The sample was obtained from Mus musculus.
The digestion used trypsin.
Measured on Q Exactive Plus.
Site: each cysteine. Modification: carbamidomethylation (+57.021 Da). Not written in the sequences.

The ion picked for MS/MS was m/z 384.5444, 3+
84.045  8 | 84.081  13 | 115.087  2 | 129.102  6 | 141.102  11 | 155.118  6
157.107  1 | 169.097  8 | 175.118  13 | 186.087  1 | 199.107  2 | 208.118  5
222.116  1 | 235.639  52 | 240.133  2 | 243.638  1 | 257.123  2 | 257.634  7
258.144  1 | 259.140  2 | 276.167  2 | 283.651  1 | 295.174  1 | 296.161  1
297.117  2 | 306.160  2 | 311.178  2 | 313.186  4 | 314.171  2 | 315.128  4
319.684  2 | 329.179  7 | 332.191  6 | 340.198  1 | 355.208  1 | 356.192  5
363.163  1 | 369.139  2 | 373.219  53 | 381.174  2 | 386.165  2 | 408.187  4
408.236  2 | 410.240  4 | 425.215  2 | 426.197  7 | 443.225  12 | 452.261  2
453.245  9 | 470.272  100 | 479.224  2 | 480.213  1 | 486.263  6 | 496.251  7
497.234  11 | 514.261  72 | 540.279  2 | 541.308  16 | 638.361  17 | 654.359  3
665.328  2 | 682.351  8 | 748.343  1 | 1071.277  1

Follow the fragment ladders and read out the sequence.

The precursor at m/z 384.5444 with charge 3+ has a neutral mass of 1150.611 Da.

From a start of water plus a proton (19.018), the y ions read from the C-terminal end:
y1 175.118: +156.100 = R
y2 276.167: +101.049 = T
y3 373.219: +97.052 = P
y4 470.272: +97.053 = P
y5 541.308: +71.036 = A
y6 638.361: +97.053 = P
Gap from the last y ion to MH+: 513.26 = an unresolved gap

Stepping through the b ions from the N-terminus, beginning from a proton (1.007):
b2 258.144: +257.137 = a gap consistent with E + K, or R + T
b4 443.225: +185.081 = a gap consistent with A + N, or G + Q
b5 514.261: +71.036 = A
b7 682.351: +168.090 = a gap consistent with A + P

Putting the steps together: [257.137][185.081]APAPPTR. This is not a full sequence.

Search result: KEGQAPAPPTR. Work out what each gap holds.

- KE: calculated 257.138, observed 257.137
- GQ: calculated 185.080, observed 185.081
Total: 1150.609 Da calculated, 1150.611 Da from the precursor.

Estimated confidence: 0.99
Assignments: y_1 +R (175.12) | y_2 +T (276.17) | y_3 +P (373.22) | y_4 +P (470.27) | y_4^2 (235.64) | y_5 +A (541.31) | y_6 +P (638.36) | y_6^2 (319.68) | b_2 +KE (258.14) | b_4 +GQ (443.23) | b_4^2 (222.12) | b_5 +A (514.26) | b_5^2 (257.63) | b_6^2 +P (306.16) | b_7 +A (682.35) | y_1-H2O (157.11) | y_2-NH3 (259.14) | y_3-H2O (355.21) | y_3-NH3 (356.19) | y_4-H2O (452.26) | y_4-NH3 (453.25) | b_2-H2O (240.13) | b_4-H2O (425.22) | b_4-NH3 (426.20) | b_5-H2O (496.25) | b_5-NH3 (497.23) | b_7-NH3 (665.33) | a_5 (486.26) | a_7 (654.36) | internal-AP-CO (141.10) | internal-AP (169.10) | internal-GQ (186.09) | internal-PT (199.11) | internal-GQA (257.12) | internal-PPT (296.16) | internal-EGQ-H2O (297.12) | internal-EGQ (315.13) | internal-EGQA (386.17) | imm(E-H2O) (84.05) | imm(K-NH3) (84.08)